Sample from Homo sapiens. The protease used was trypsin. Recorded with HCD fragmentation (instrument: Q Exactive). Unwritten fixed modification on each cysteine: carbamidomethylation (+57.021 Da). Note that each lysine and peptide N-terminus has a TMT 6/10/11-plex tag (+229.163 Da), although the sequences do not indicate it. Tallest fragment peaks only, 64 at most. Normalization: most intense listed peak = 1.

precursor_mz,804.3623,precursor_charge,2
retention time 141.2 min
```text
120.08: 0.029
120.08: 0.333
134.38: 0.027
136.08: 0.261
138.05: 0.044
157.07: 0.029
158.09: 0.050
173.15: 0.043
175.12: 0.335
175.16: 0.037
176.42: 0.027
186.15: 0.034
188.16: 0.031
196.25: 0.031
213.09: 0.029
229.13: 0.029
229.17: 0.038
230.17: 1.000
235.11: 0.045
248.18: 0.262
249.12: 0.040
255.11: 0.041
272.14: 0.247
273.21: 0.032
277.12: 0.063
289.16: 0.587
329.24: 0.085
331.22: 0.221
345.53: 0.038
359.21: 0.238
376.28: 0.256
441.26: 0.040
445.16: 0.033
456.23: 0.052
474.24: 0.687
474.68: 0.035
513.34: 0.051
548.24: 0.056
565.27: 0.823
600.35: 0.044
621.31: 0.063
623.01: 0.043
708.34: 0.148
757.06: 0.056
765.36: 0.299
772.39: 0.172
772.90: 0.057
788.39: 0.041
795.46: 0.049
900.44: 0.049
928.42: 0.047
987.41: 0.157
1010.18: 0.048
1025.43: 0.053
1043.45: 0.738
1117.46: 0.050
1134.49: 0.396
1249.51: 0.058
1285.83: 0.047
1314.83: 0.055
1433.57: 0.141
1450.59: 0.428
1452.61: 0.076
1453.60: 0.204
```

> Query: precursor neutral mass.
The expression (m/z − 1.00728) × 2 evaluates to 1606.710 Da.

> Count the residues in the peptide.
11 residues in total.

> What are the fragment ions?
175.12 is y1 +R, 289.16 is y2 +N, 565.27 is y4 +FE, 987.41 is y8, 1134.49 is y9 +F, 1249.51 is y10 +D, 359.21 is b1 +E, 474.24 is b2 +D, 621.31 is b3 +F, 708.34 is b4 +S, 765.36 is b5 +G, 928.42 is b6 +Y, 1043.45 is b7 +D, 158.09 is y1-NH3, 272.14 is y2-NH3, 548.24 is y4-NH3, 1117.46 is y9-NH3, 456.23 is b2-H2O, 1025.43 is b7-H2O, 331.22 is a1, 235.11 is int(FS), 249.12 is int(FE-CO), 277.12 is int(FE), 120.08 is immonium F, 136.08 is immonium Y, 230.17 is cleaved tag

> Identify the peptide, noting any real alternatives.
EDFSGYDFENR
Probability correct: 99%

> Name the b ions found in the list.
b1, b2, b3, b4, b5, b6 and b7.

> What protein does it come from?
Tetratricopeptide repeat protein 39C (TTC39C, Q8N584), residues 555 to 565.

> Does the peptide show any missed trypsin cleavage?
None present.